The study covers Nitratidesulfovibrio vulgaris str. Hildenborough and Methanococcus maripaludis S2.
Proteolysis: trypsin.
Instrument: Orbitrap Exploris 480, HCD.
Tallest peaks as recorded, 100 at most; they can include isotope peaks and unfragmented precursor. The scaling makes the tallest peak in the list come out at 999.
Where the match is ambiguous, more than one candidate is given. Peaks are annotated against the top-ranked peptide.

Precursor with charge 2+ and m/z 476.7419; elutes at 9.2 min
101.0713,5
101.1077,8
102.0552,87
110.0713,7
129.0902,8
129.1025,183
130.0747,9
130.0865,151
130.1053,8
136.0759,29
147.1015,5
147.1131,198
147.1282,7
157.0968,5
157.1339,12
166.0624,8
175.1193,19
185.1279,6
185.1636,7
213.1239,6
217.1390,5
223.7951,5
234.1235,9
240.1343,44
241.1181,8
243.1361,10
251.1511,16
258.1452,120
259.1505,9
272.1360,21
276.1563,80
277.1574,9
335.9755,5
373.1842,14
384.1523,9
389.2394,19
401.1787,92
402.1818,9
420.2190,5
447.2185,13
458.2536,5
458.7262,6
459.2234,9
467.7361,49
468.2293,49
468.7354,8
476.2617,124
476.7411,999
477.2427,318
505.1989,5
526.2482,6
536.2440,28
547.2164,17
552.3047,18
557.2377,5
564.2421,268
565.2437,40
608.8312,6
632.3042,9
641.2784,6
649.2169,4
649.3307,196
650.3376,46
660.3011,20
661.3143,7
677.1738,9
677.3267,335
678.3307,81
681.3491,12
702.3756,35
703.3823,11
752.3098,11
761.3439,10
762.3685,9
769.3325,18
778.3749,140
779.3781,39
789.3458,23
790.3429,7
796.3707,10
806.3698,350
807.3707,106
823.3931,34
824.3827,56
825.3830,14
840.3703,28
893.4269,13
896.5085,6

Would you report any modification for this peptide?
Negative.

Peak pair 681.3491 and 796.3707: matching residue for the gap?
The distance between the peaks is 115.0216, which fits the residue mass of aspartate (D), 115.0269.

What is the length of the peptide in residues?
Number of residues: 7.

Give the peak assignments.
147.1131,y1 +K
276.1563,y2 +E
389.2394,y3 +L
552.3047,y4 +Y
681.3491,y5 +E
796.3707,y6 +D
272.1360,b2 +RD
401.1787,b3 +E
564.2421,b4 +Y
677.3267,b5 +L
806.3698,b6 +E
129.1025,y1-H2O
130.0865,y1-NH3
258.1452,y2-H2O
384.1523,b3-NH3
547.2164,b4-NH3
660.3011,b5-NH3
789.3458,b6-NH3
373.1842,a3
536.2440,a4
649.3307,a5
778.3749,a6
467.7361,precursor-H2O^2
468.2293,precursor-NH3^2
476.7411,precursor^2
243.1361,int(LE)
277.1574,int(YL)
101.1077,imm. K
102.0552,imm. E
136.0759,imm. Y
130.1053,y1-H2O iso1
259.1505,y2-H2O iso1
402.1818,b3 iso1
468.7354,precursor-NH3^2 iso1
477.2427,precursor^2 iso1
565.2437,b4 iso1
650.3376,a5 iso1
678.3307,b5 iso1
779.3781,a6 iso1
790.3429,b6-NH3 iso1
807.3707,b6 iso1

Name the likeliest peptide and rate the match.
RDEYLEK
Probability: 0.99

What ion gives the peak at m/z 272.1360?
For m/z 272.1360, the assignment is b2: the first 2 residues (RD), charge 1+.

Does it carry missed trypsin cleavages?
1 found, after R1.

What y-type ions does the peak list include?
y1, y2, y3, y4, y5 and y6.